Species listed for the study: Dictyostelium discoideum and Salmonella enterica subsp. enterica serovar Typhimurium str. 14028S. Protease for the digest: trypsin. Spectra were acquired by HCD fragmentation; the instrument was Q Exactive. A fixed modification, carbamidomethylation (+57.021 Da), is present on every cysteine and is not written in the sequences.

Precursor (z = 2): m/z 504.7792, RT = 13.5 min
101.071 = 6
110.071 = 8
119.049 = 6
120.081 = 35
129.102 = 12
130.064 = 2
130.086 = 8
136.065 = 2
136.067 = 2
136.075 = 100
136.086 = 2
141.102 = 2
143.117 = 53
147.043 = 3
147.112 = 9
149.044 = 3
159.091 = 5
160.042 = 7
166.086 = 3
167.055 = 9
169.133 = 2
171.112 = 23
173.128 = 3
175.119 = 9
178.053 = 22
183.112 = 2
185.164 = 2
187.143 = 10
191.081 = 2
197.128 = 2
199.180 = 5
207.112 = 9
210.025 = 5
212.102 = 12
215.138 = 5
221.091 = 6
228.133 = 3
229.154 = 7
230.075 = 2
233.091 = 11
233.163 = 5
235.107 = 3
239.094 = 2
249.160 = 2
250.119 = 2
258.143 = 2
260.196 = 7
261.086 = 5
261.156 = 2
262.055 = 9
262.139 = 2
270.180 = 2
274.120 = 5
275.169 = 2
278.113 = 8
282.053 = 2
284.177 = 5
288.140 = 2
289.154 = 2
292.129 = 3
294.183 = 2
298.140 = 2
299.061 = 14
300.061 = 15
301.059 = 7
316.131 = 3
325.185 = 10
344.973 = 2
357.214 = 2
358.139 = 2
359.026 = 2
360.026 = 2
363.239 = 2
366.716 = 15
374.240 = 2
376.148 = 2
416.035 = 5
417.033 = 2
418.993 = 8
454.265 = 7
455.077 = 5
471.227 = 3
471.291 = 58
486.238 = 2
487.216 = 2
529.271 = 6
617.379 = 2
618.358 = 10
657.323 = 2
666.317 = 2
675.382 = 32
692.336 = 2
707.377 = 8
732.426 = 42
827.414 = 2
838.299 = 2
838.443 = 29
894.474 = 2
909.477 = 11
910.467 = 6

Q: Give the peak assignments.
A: 147.112 (y1) | 260.196 (y2) | 374.240 (y3) | 471.291 (y4) | 618.358 (y5) | 675.382 (y6) | 838.443 (y7) | 909.477 (y8) | 171.112 (b2) | 129.102 (y1-H2O) | 130.086 (y1-NH3) | 357.214 (y3-NH3) | 454.265 (y4-NH3) | 143.117 (a2) | 207.112 (internal-AY-CO) | 212.102 (internal-PN) | 221.091 (internal-YG) | 228.133 (internal-NL) | 235.107 (internal-AY) | 292.129 (internal-AYG) | 325.185 (internal-PNL) | 120.081 (imm F) | 136.075 (imm Y)

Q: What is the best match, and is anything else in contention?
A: VAYGFPNLK
How sure: very high, 99%

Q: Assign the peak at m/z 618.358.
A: m/z 618.358, ion y5, the last 5 residues (FPNLK), charge 1+.

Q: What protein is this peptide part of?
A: Large ribosomal subunit protein uL30 (rpl7, P11874, Dictyostelium discoideum), residues 138 to 146.